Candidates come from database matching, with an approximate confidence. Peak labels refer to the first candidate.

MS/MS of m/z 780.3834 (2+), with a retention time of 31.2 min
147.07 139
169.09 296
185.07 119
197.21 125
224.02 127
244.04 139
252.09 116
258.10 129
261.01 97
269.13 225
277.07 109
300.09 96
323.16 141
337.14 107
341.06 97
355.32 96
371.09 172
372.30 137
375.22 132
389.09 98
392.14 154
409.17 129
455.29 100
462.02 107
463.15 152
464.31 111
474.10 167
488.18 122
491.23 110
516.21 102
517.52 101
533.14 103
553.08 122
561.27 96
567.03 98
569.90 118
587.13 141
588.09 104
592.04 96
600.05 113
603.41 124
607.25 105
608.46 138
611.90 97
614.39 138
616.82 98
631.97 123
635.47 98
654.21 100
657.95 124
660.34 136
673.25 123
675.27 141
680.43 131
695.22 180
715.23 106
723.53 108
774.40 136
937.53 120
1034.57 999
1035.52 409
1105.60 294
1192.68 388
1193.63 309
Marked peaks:
- y1, 147.07
- b3-NH3, 252.09
- b3, 269.13
- b5, 455.29
- y4, 474.10
- y5, 660.34
- y13++, 723.53
- y6, 774.40
- y7, 937.53
- y8, 1034.57
- y8 isotope, 1035.52
- y9, 1105.60
- y10, 1192.68
- y10 isotope, 1193.63
Sequence: NGPVSAPYNWNNVK
Assignment confidence: very high, 99%
Lower-ranked matches: nothing close
Modifications: none
Formula: C70H102N20O21
Theoretical neutral mass: 1558.7528 Da
Matched intensity: 37%
Cleavages seen: 10 of 13
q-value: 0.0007
Source protein: cellulase (Ccel_1207, B8I0I9)
Location: 31-44
Species: Ruminiclostridium cellulolyticum
Measured neutral mass: 1558.752 Da
Cleavage: one end was not made by the enzyme
Stretches of unproven order: G2-P3, N11-V13

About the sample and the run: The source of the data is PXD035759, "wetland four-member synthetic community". Experimental condition: organism: Ruminiclostridium cellulolyticum + Desulfovibrio vulgaris + Methanospirillum hungatei + Methanosaeta concilii; strain: H10 + Hildenborough + JF-1 + GP6; material: cells (quad-culture cell pellet); medium: modified VM medium with 10 g/L cellulose. Digested with trypsin. Instrument = LTQ Orbitrap Elite; fragmentation = HCD. Fragment m/z values are accurate only to about 0.5.